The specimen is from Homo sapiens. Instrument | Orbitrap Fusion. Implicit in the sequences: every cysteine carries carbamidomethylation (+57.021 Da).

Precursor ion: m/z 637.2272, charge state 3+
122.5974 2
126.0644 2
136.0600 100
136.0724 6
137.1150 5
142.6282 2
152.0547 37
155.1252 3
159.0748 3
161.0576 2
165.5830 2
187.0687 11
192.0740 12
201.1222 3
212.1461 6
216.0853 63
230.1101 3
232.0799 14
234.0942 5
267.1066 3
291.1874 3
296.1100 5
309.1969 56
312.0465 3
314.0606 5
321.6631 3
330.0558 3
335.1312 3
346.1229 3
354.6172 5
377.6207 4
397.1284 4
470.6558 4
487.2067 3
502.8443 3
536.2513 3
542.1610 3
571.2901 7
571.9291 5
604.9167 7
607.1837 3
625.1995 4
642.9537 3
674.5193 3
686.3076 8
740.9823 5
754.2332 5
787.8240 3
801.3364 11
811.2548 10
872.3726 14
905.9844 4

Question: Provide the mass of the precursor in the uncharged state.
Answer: That works out to 1908.660 Da: (m/z − 1.00728) × 3.

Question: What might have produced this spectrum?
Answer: EHCDT(ph)EGEADDFDPGK(+8) [99%]

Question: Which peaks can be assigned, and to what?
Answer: 155.1252 is y(1)+ | 212.1461 is y(2)+ | 309.1969 is y(3)+ | 571.2901 is y(5)+ | 686.3076 is y(6)+ | 801.3364 is y(7)+ | 872.3726 is y(8)+ | 267.1066 is b(2)+ | 542.1610 is b(4)+ | 137.1150 is y(1)-H2O+ | 291.1874 is y(3)-H2O+ | 625.1995 is b(5)-H3PO4+ | 754.2332 is b(6)-H3PO4+ | 377.6207 is b(6)-H3PO4++ | 811.2548 is b(7)-H3PO4+ | 470.6558 is b(8)-H3PO4++

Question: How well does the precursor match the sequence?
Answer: Error -0.2 ppm vs. calculated m/z 637.2273.

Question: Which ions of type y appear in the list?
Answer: y1, y2, y3, y5, y6, y7 and y8.